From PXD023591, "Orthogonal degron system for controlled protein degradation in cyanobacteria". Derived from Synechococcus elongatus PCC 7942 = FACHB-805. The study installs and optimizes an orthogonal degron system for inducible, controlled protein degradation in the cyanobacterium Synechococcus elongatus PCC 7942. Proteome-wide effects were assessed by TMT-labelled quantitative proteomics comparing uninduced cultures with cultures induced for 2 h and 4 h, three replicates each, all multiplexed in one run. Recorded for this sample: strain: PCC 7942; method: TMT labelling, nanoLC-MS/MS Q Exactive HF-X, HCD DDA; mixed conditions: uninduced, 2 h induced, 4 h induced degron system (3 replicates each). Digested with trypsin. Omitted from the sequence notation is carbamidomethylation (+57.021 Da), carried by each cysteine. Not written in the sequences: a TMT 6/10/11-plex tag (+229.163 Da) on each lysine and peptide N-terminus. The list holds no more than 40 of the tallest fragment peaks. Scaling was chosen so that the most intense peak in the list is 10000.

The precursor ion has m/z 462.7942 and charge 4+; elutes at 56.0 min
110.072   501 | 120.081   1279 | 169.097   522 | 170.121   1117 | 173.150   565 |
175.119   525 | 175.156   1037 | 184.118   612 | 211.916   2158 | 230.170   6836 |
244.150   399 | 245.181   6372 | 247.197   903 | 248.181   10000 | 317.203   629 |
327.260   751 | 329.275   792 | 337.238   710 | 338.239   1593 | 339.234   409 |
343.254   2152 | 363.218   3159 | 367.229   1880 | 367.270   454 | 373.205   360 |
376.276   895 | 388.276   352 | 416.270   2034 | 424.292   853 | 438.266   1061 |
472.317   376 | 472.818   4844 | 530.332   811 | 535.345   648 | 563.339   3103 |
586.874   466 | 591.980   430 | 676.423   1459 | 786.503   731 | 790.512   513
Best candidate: SVFIIDPNKK, confident
Mods: only the fixed ones; Formula: C78[13C]12H149N16[15N]3O21; Mass error: -0.7 ppm; Share of listed intensity explained: 48%; Bond coverage: 9 of 9; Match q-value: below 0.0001; Precursor neutral mass: 1847.148 Da
Peak identities: 376.28 y1, 367.27 y2²⁺, 245.18 y2³⁺, 424.29 y3²⁺, 472.82 y4²⁺, 530.33 y5²⁺, 586.87 y6²⁺, 317.20 b1, 416.27 b2, 563.34 b3, 676.42 b4, 388.28 a2, 535.35 a3, 120.08 imm F, 230.17 tag ion